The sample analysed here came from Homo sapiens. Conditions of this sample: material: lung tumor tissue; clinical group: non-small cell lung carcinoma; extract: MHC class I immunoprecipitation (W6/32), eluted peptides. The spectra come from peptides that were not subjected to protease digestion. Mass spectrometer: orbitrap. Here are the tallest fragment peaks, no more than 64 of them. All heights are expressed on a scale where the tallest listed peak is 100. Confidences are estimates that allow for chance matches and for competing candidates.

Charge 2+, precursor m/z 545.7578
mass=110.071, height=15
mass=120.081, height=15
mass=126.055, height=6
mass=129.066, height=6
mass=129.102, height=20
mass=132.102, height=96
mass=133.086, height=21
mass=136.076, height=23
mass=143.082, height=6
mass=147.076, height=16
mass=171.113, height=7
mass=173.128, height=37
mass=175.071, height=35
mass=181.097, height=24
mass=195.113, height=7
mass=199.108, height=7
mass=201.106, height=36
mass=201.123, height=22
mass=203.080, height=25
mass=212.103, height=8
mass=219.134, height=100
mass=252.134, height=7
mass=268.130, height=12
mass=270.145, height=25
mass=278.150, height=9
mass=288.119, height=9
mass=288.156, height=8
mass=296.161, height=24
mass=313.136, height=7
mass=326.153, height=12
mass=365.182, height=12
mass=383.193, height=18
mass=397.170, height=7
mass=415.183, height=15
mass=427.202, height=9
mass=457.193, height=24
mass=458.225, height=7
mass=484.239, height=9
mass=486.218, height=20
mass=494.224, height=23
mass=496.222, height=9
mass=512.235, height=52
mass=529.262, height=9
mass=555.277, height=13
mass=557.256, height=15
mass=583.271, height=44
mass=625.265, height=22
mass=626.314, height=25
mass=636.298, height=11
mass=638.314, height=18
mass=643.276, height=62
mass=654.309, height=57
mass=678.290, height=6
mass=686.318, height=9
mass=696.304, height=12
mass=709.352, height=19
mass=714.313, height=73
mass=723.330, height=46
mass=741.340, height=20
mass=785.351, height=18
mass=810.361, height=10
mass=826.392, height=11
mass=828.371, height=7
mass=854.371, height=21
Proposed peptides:
1) MPPTSEAASSL	99%
Mods: none
Calculated monoisotopic mass: 1089.5012 Da
Explained intensity: 52%
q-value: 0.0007
Neutral mass: 1089.501 Da
Order not shown by the fragments: M1-P3, S5-E6
Peak labels: y2 at 219.134, y1 at 132.102, b7 at 714.313, b6 at 643.276, int(PPTSE) at 512.235, int(PPTSEA) at 583.271, a2 at 201.106, int(PPT) at 296.161, b6-18 at 625.265, y2-18 at 201.123, b9-18 at 854.371, int(PTSEA) at 486.218, int(PPTS) at 383.193, b8 at 785.351, int(PTSE) at 415.183, int(PTSEAA) at 557.256, b3 at 326.153, b7-18 at 696.304, int(SEA) at 288.119, a7 at 686.318, b5-18 at 496.222, int(PPT-18) at 278.150, b4 at 427.202, y3-18 at 288.156